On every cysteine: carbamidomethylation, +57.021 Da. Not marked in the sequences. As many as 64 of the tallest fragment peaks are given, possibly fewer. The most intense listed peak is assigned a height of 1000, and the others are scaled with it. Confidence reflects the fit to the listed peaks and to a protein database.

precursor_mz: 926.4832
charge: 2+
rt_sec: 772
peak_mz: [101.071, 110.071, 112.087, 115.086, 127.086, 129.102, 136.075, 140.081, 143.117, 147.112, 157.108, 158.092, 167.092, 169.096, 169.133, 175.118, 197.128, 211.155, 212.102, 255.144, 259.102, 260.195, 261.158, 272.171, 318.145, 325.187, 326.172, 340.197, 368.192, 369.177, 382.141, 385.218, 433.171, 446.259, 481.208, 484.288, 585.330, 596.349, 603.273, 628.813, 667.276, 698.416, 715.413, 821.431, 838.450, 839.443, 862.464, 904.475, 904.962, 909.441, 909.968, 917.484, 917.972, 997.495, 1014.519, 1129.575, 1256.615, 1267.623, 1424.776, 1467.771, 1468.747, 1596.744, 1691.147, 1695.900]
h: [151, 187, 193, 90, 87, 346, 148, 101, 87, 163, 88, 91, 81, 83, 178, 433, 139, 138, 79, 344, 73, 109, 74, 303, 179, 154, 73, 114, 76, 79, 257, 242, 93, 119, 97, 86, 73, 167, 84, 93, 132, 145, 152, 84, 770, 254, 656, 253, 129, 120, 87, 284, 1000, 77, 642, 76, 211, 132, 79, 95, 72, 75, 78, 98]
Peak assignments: no ion series assigned
Best hit: unassigned

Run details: Peptides were generated by digestion with trypsin. Setup: Q Exactive HF, HCD.